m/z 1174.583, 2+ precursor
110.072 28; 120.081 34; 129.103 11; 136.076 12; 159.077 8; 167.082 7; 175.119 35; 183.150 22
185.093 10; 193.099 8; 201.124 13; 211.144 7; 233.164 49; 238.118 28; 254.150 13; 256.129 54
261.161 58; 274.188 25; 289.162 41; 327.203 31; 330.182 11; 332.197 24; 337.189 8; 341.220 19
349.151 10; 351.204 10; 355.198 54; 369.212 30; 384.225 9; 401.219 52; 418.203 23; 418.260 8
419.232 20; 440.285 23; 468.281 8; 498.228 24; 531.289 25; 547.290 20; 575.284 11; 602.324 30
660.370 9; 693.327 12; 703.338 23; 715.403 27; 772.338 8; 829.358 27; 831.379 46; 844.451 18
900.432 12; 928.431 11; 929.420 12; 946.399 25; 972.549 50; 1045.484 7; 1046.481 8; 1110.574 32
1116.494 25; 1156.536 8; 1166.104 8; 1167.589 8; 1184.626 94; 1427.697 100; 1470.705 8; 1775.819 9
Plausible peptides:
- FLASISSTANGDPDKELAIENR [probable]
Mods: none; Elemental formula: C100H162N28O37; Cleavages seen: 13 of 21; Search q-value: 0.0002; Observed mass: 2347.151 Da; Order not fixed by the main ion series: F1-L2, I5-A9, N10-D12, P13-D14
Assignments: {"F immonium": 120.081, "AS internal": 159.077, "y1": 175.119, "SI internal": 201.124, "a2": 233.164, "b2": 261.161, "y2": 289.162, "b3": 332.197, "b4-H2O": 401.219, "y3": 418.203, "b4": 419.232, "y4": 531.289, "y5": 602.324, "y6": 715.403, "y7": 844.451, "y8": 972.549, "y10-NH3": 1167.589, "y10": 1184.626, "y13": 1470.705}

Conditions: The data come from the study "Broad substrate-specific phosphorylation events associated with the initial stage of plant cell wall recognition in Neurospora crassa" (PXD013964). Biological source: Neurospora crassa. Recorded for this sample: strain: FGSC 2489; genotype: wild type; medium: Vogel's salts, pre-grown on 2% sucrose; treatment: D-galacturonic acid + L-rhamnose; dose: 1 mM each; time: 2 minute. Digestion was done with trypsin. Recorded on Q Exactive.